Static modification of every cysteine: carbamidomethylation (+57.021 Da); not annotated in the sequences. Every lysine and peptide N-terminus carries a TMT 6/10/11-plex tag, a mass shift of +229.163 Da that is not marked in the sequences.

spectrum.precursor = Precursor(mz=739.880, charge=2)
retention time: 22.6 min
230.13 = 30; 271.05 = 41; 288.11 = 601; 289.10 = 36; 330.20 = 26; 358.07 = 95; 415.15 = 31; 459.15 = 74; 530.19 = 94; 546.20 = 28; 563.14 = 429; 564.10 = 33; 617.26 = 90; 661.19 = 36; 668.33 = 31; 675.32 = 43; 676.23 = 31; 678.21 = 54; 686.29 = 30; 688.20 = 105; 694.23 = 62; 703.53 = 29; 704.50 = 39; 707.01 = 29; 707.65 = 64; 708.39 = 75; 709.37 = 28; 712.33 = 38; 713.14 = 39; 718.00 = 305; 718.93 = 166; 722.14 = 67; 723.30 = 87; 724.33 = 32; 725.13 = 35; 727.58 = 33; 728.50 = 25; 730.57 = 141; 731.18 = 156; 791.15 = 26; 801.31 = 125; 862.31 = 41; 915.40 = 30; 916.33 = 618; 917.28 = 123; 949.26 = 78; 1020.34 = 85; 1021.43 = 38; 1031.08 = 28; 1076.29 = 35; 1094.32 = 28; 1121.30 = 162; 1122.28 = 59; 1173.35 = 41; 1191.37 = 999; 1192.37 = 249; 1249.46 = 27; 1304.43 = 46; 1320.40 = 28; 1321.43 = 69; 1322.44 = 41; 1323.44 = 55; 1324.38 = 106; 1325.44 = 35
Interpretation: QTASALDCDLR - almost certain, 99%
Modified residues: only the fixed ones; Intensity explained: 69%; Bond coverage: 10 of 10; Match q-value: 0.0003; Source protein: Coiled-coil domain-containing protein 102A (CCDC102A, Q96A19); Location: 395-405; Order not shown by the fragments: none
Fragment assignments: y2 +LR at 288.11 | y4 +CD at 563.14 | y5 +D at 678.21 | y6 +L at 791.15 | y7 +A at 862.31 | y8 +S at 949.26 | y9 +A at 1020.34 | y10 +T at 1121.30 | b1 +Q at 358.07 | b2 +T at 459.15 | b3 +A at 530.19 | b4 +S at 617.26 | b5 +A at 688.20 | b6 +L at 801.31 | b7 +D at 916.33 | b8 +C at 1076.29 | b9 +D at 1191.37 | b10 +L at 1304.43 | y2-NH3 at 271.05 | y5-NH3 at 661.19 | b9-H2O at 1173.35 | a1 at 330.20 | precursor-H2O(2+) at 730.57 | y4 M+1 at 564.10 | b7 M+1 at 917.28 | y9 M+1 at 1021.43 | y10 M+1 at 1122.28 | b9 M+1 at 1192.37

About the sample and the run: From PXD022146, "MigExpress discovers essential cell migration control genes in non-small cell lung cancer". Organism of origin: Homo sapiens. The sample: material: cultured cells (cell lysate); medium: RPMI with 10% FBS. Digestion protease: trypsin. The mass spectrometer used was Orbitrap Fusion Lumos, with CID as the fragmentation method. Low-resolution MS/MS; allow 0.5 m/z on fragment masses.